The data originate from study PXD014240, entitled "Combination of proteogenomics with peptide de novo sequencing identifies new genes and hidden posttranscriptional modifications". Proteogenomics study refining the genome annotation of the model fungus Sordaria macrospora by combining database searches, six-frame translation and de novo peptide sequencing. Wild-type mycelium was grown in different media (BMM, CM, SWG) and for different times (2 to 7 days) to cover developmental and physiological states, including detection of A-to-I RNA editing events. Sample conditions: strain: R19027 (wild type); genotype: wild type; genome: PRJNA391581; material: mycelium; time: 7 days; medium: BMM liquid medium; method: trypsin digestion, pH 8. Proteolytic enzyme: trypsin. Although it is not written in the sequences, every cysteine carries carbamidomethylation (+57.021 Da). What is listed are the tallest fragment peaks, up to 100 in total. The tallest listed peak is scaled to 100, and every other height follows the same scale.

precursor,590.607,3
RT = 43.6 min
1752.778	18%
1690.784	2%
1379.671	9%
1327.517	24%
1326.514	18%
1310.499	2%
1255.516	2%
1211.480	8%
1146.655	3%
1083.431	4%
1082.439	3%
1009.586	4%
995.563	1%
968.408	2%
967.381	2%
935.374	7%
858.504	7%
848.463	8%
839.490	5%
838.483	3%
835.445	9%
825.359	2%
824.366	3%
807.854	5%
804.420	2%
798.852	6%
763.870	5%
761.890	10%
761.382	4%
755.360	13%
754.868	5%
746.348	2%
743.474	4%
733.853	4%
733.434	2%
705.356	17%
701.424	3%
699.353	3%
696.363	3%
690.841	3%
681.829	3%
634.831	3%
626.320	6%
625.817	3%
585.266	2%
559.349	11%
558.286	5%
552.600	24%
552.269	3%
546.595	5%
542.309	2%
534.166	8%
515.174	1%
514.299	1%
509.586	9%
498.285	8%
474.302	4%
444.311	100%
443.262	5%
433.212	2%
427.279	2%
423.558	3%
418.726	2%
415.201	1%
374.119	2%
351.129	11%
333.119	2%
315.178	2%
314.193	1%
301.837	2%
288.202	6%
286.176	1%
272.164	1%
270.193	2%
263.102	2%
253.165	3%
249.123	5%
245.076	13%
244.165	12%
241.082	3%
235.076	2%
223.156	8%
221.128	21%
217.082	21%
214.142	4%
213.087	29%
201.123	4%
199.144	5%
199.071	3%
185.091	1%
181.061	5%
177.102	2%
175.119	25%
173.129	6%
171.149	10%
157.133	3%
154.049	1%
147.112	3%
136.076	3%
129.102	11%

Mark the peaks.
175.119  y1
444.311  y3
835.445  y6
552.269  y12+++
245.076  b2
374.119  b3
935.374  b7
1082.439  b8
1211.480  b9
1326.514  b10
314.193  y2-NH3
427.279  y3-NH3
214.142  y3-NH3++
542.309  y4-NH3
625.817  y9-NH3++
1379.671  y10-NH3
754.868  y11-NH3++
217.082  a2
1327.517  b10 iso1

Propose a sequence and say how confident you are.
DEEEFREFEDLRR - 0.99